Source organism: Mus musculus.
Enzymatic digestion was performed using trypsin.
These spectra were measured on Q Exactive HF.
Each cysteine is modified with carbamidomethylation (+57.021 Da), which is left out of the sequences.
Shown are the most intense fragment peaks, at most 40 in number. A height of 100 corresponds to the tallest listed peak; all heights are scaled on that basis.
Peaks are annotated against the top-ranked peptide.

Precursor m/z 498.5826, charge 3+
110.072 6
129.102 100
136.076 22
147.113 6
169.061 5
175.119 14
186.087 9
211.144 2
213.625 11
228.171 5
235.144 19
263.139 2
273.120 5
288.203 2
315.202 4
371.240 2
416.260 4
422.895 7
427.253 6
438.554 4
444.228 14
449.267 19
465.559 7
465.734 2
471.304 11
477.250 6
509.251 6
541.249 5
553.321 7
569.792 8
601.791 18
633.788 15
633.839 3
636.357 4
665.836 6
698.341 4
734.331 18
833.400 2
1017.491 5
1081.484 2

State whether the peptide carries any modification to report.
Yes. Mods: oxidation on M7 and oxidation on M8.

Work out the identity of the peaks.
{"175.119": "y1", "288.203": "y2", "416.260": "y3", "553.321": "y4", "1081.484": "y8", "541.249": "y8 2+", "633.788": "y10 2+", "465.559": "y11 3+", "228.171": "b2", "636.357": "y5-CH4SO", "1017.491": "y8-CH4SO", "509.251": "y8-CH4SO 2+", "601.791": "y10-CH4SO 2+", "211.144": "b2-NH3", "477.250": "p-CH4SO 3+", "110.072": "H immonium"}

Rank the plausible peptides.
1. VKGQSFM(ox)M(ox)HQIR [secure]